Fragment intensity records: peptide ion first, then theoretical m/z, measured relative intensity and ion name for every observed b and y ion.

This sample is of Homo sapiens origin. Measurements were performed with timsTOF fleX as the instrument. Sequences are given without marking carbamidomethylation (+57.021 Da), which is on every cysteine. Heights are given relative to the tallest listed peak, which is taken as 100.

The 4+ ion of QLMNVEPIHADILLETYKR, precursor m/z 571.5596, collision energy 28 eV
242.150 14.6 = b2
303.214 16.2 = y2
348.687 31.3 = y5++
373.190 15.3 = b3
405.229 15.1 = y6++
461.771 23.7 = y7++
466.277 31.0 = y3
487.233 8.6 = b4
518.313 28.1 = y8++
567.292 34.8 = b10++
567.325 37.3 = y4
575.827 11.5 = y9++
586.302 5.8 = b5
611.346 17.7 = y10++
624.806 17.7 = b11++
679.875 42.1 = y11++
681.348 19.5 = b12++
696.367 100.0 = y5
715.344 11.3 = b6
736.417 40.4 = y12++
784.943 64.1 = y13++
809.452 31.3 = y6
849.465 23.3 = y14++
898.999 26.6 = y15++
909.477 10.6 = b16++
922.536 12.4 = y7
925.481 10.6 = b8
956.020 47.0 = y16++
1150.647 12.0 = y9
1221.684 14.0 = y10

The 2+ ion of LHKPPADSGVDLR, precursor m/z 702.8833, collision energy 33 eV
251.150 56.5 = b2
288.203 45.6 = y2
379.245 33.5 = b3
476.298 46.6 = b4
646.352 16.7 = y6
759.415 22.0 = b7
832.416 44.5 = y8
929.469 31.9 = y9
1026.521 100.0 = y10
1117.564 28.8 = b11
1154.616 40.3 = y11

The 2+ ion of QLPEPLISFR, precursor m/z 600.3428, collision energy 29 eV
242.150 27.2 = b2
409.219 27.2 = y3
522.303 16.1 = y4
565.298 44.8 = b5
635.388 33.3 = y5
732.440 77.4 = y6
791.466 9.6 = b7
861.483 26.8 = y7
958.536 100.0 = y8
1071.620 10.3 = y9

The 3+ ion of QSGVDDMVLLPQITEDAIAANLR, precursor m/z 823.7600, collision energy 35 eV
288.203 17.2 = y2
402.246 80.1 = y3
422.238 46.4 = y8++
473.283 53.7 = y4
487.215 17.2 = b5
544.320 92.7 = y5
593.825 68.9 = y11++
657.404 37.7 = y6
657.854 38.4 = y12++
706.381 66.9 = y13++
728.441 47.7 = y7
733.282 35.8 = b7
762.923 21.2 = y14++
819.465 68.2 = y15++
832.351 66.2 = b8
843.468 37.7 = y8
945.435 100.0 = b9
972.511 60.3 = y9
1058.519 53.7 = b10
1073.559 39.7 = y10
1186.643 48.3 = y11
1283.630 19.2 = b12
1411.754 53.7 = y13
1497.762 39.1 = b14

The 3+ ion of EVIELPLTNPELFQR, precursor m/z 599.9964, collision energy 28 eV
303.178 19.0 = y2
342.202 28.9 = b3
395.216 79.6 = y6++
450.246 50.0 = y3
471.245 100.0 = b4
563.330 74.7 = y4
584.329 43.7 = b5
607.830 39.4 = y10++
664.372 68.3 = y11++
681.382 68.3 = b6
692.373 39.4 = y5
785.435 51.4 = y13++
789.425 71.8 = y6
794.466 37.3 = b7
895.513 29.6 = b8
903.468 15.5 = y7
1004.516 35.9 = y8
1214.653 43.0 = y10

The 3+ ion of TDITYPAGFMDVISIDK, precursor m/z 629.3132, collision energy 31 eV
262.140 96.8 = y2
330.166 92.8 = b3
375.224 39.2 = y3
431.214 59.2 = b4
462.256 88.0 = y4
534.276 64.0 = y9++
575.340 60.0 = y5
594.277 60.0 = b5
646.831 67.2 = y12++
674.408 91.2 = y6
691.330 57.6 = b6
728.363 77.6 = y13++
762.367 32.8 = b7
789.435 100.0 = y7
819.388 34.4 = b8
920.476 8.8 = y8
966.457 44.8 = b9
1124.566 48.8 = y10
1195.603 43.2 = y11
1212.524 36.0 = b11
1292.656 33.6 = y12

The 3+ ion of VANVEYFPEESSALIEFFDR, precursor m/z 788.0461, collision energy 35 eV
285.156 32.4 = b3
290.146 50.3 = y2
357.166 15.1 = y5++
384.224 38.8 = b4
413.708 63.3 = y6++
437.214 59.7 = y3
470.250 58.3 = y7++
513.267 37.4 = b5
584.283 46.8 = y4
676.330 100.0 = b6
713.325 78.4 = y5
770.370 71.9 = y13++
823.398 73.4 = b7
826.409 77.0 = y6
843.904 28.1 = y14++
925.436 66.9 = y15++
939.493 74.1 = y7
1010.531 27.3 = y8
1049.494 46.8 = b9
1096.513 62.6 = y18++
1097.563 33.1 = y9
1178.536 30.9 = b10
1184.595 7.9 = y10
1313.637 91.4 = y11
1423.638 18.7 = b13
1539.733 44.6 = y13